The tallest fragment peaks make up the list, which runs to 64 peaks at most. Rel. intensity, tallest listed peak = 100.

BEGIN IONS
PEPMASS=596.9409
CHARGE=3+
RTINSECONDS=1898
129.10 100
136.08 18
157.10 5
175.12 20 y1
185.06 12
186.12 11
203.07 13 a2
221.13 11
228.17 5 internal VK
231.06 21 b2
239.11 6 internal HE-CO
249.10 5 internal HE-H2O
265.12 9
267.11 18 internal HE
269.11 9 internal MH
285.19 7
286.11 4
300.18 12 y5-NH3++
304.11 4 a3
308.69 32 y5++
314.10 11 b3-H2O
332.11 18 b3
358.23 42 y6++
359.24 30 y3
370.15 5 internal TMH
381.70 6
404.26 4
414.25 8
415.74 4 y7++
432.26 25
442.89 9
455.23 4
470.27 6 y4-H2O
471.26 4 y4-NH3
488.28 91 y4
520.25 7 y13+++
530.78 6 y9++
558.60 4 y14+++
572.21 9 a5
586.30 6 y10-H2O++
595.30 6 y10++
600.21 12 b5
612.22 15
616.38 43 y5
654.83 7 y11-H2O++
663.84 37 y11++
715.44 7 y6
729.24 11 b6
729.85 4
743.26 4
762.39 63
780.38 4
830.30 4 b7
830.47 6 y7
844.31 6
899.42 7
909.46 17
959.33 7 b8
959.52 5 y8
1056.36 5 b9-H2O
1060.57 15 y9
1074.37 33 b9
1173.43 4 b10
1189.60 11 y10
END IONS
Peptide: DDTMHETEDVKEAIR
Confidence: very high, 99%
Next best: -
Formula: C72H117N21O30S | Mass error: +0.7 ppm | Intensity explained: 63% | Cleavages seen: 13 of 14 | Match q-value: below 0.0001 | Observed mass: 1787.801 Da | Order not fixed by the main ion series: A13-I14
Probable second peptide in the scan: VGKFPFAANSR (2+), giving 157.10 b2; 285.19 b3; 432.26 b4; 762.39 y7; 909.46 y8

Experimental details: The sample was prepared from Rattus norvegicus. Mitochondria isolated from perfused hearts; proteins briefly run into SDS-PAGE, single band excised, trypsin digested; label-free LC-MS/MS on Q Exactive HF. Sample conditions: material: cardiac mitochondria; treatment: ex vivo ischemia-reperfusion; medium: hyperglycemic Krebs-Henseleit buffer. Proteins were cut into peptides with trypsin. Tandem mass spectra were obtained on Q Exactive HF.